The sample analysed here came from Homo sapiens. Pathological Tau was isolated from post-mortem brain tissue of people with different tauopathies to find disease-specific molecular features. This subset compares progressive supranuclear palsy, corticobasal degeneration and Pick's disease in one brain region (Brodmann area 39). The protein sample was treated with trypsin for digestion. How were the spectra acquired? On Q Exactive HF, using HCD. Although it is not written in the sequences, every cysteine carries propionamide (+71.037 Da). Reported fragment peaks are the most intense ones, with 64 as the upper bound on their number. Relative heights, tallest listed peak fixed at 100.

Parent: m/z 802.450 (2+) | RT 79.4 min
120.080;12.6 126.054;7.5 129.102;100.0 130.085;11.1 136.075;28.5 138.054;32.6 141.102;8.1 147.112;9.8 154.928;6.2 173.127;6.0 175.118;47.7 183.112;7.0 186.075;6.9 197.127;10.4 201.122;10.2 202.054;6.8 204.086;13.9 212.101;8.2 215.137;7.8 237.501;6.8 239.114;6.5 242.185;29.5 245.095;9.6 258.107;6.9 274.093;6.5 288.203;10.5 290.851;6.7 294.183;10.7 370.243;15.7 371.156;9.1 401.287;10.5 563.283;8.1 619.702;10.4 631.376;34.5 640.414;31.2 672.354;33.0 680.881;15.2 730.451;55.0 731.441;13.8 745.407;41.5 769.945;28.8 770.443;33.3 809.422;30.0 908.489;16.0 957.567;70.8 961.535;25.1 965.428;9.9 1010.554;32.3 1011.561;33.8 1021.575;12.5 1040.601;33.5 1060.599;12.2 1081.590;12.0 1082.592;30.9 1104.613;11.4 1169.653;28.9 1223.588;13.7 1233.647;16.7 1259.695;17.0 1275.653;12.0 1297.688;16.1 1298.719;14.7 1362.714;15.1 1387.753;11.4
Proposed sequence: KDPNKLVLCEVFK 90%
Modifications: only the fixed ones; Formula: C73H122N18O20S; Bonds covered: 7 of 12; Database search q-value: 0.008; Protein match: Glutamine synthetase (GLUL, P15104); Protein positions: 91-103; Organism: Homo sapiens; Observed mass: 1602.885 Da; Residues the ladder does not order: K1-D2, P3-K5, L8-C9, E10-V11
Marked peaks:
  147.11 y(1)+
  294.18 y(2)+
  809.42 y(6)+
  908.49 y(7)+
  1021.58 y(8)+
  680.88 y(11)++
  1082.59 b(9)+
  129.10 y(1)-H2O+
  130.09 y(1)-NH3+
  120.08 Imm-F
Further peaks fit a co-eluting peptide: LKQEM[Oxidation]GGIVTELIR (2+, m/z 801.95): y(1)+ 175.12, b(2)+ 242.19, y(2)+ 288.20, b(3)+ 370.24, y(3)+ 401.29, y(5)+ 631.38, y(9)+ 957.57, y(10)+ 1104.61, y(11)+ 1233.65